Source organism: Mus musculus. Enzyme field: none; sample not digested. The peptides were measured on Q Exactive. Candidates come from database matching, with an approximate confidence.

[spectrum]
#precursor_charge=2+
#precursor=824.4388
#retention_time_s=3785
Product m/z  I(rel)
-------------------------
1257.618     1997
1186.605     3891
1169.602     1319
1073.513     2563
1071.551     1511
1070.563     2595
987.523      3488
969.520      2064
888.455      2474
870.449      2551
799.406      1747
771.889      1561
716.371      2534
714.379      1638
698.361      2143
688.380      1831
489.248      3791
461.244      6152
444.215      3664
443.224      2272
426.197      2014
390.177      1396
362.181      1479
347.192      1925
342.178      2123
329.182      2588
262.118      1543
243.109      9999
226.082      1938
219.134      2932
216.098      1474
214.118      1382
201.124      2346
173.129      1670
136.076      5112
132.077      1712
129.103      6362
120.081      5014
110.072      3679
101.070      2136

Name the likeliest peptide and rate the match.
FGGAGVGGITAVTVNQSL
Reliability: confident, 99%
Other candidates: none close

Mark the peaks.
y2 (219.134) | y3 (347.192) | b3 (262.118) | b5 (390.177) | b6 (489.248) | b9 (716.371) | b11 (888.455) | b12 (987.523) | y2-H2O (201.124) | y3-H2O (329.182) | y4-H2O (443.224) | b9-H2O (698.361) | b10-H2O (799.406) | b11-H2O (870.449) | b12-H2O (969.520) | b13-H2O (1070.563) | a5 (362.181) | a9 (688.380) | int VN (214.118) | int QS (216.098) | int NQ (243.109) | int VNQ (342.178) | immonium Q (101.070) | immonium F (120.081)

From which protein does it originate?
Keratin, type II cytoskeletal 8 (Krt8, P11679), residues 61 to 78.